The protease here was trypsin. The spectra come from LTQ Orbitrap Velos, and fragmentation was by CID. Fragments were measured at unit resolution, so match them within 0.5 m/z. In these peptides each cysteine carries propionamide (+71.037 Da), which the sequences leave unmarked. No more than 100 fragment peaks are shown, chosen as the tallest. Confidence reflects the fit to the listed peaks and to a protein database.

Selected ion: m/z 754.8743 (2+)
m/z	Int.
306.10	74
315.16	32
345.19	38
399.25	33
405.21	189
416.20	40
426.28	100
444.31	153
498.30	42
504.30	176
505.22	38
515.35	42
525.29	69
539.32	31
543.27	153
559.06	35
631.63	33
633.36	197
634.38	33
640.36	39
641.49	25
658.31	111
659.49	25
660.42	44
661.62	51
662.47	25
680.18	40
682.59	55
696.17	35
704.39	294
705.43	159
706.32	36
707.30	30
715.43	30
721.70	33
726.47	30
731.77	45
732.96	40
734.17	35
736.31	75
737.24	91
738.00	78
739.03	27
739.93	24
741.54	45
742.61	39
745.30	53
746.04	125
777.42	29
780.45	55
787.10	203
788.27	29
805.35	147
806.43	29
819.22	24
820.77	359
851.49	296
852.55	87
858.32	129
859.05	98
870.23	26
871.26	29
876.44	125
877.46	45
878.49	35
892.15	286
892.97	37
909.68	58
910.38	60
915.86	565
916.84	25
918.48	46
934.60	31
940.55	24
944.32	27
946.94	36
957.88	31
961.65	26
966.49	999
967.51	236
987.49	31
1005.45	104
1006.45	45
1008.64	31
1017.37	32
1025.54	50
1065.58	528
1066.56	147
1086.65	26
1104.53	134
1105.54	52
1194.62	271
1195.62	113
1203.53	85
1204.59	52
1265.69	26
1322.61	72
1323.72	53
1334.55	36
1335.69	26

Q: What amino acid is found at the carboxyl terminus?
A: R = arginine.

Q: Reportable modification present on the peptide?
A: No, none to report.

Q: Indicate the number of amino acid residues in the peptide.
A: Residues: 14.

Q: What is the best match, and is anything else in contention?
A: VSGAEVDFAEVVMR
Conf.: confident, 99%

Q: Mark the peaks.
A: 306.10 (y2), 315.16 (b4), 405.21 (y3), 416.20 (a5), 426.28 (b5-H2O or y7++), 444.31 (b5), 504.30 (y4), 505.22 (y4 isotope), 515.35 (a6), 525.29 (b6-H2O), 543.27 (b6), 633.36 (y5), 634.38 (y5 isotope), 640.36 (b7-H2O), 658.31 (b7), 659.49 (b7 isotope), 704.39 (y6), 705.43 (y6 isotope), 746.04 (p-H2O++), 777.42 (a8), 805.35 (b8), 806.43 (b8 isotope), 851.49 (y7), 852.55 (y7 isotope), 858.32 (b9-H2O), 876.44 (b9), 877.46 (b9 isotope), 966.49 (y8), 967.51 (y8 isotope), 987.49 (b10-H2O), 1005.45 (b10), 1006.45 (b10 isotope), 1065.58 (y9), 1066.56 (y9 isotope), 1104.53 (b11), 1105.54 (b11 isotope), 1194.62 (y10), 1195.62 (y10 isotope), 1203.53 (b12), 1204.59 (b12 isotope), 1265.69 (y11), 1322.61 (y12), 1323.72 (y12 isotope), 1334.55 (b13), 1335.69 (b13 isotope)

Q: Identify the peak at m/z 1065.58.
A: m/z 1065.58 is due to y9, that is, the last 9 residues (VDFAEVVMR), charge 1+.

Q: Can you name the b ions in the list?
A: b4, b5, b6, b7, b8, b9, b10, b11, b12 and b13.

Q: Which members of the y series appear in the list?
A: y2, y3, y4, y5, y6, y7, y8, y9, y10, y11 and y12.